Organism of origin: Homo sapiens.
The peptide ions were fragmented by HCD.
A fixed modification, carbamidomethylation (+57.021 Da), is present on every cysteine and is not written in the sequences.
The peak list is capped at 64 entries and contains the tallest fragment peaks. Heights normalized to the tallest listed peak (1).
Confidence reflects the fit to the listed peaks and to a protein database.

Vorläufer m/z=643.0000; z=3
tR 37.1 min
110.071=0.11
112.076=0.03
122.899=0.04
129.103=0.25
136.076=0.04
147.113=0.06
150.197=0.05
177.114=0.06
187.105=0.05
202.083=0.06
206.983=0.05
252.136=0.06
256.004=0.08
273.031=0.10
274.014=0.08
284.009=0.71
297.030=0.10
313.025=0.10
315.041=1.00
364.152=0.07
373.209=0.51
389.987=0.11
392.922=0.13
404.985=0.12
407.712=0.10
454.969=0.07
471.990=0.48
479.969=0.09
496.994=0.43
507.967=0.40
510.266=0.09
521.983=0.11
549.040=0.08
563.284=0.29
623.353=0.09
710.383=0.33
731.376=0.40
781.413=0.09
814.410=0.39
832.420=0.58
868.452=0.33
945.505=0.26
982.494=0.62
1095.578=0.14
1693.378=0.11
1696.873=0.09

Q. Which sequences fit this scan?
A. KSFEAPATINSASLHPEK
Confidence: 0.90

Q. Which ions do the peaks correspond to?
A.
982.49 → y9
832.42 → b8
373.21 → y3
731.38 → b7
814.41 → b8-H2O
868.45 → y8
710.38 → y6
563.28 → b5
945.51 → b9
129.10 → y1-H2O
1095.58 → y10
110.07 → Imm-H
407.71 → b8-H2O²⁺
781.41 → y7
510.27 → y4
623.35 → y5
364.15 → internal SFE
202.08 → internal NS
147.11 → y1
187.11 → y3²⁺